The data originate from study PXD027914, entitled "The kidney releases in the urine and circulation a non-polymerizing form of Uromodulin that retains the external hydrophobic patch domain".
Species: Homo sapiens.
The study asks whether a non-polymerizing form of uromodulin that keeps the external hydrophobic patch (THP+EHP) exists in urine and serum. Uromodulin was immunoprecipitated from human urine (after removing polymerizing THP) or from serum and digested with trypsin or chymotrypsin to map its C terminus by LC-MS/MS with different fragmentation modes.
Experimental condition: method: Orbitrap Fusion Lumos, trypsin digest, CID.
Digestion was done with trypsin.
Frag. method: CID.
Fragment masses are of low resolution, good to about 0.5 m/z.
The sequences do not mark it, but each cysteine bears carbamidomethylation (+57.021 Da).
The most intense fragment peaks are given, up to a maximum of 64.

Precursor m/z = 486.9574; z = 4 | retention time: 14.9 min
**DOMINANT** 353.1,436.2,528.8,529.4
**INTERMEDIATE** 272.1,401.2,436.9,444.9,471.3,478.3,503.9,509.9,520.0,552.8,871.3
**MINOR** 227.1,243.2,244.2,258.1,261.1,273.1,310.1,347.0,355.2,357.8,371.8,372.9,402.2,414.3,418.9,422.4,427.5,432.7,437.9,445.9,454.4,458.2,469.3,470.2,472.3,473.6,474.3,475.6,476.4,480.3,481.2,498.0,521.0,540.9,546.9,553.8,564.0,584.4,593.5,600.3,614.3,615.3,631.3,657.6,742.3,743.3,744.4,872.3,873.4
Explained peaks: 444.9 -> y9(2+), 480.3 -> y10(2+), 528.8 -> y11(2+), 353.1 -> y11(3+), 593.5 -> y12(2+), 509.9 -> y15(3+), 552.8 -> y16(3+), 529.4 -> b9(2+), 471.3 -> y10-H2O(2+), 272.1 -> b2-H2O, 458.2 -> b4-H2O, 614.3 -> b5-H2O, 742.3 -> b6-H2O, 401.2 -> b3-H2O or y8(2+), 503.9 -> y15-H2O(3+) or y15-NH3(3+), 520.0 -> y11-H2O(2+) or b9-H2O(2+), 871.3 -> b7-H2O or y9-NH3, 615.3 -> b5-H2O+i
Suggested sequence: ECEGRQEPASGGGGTCHR
Confidence: near certain, 99%
Elemental formula: C73H117N29O30S2 | Error: +2.2 ppm | Intensity explained: 64% | Taxon: Homo sapiens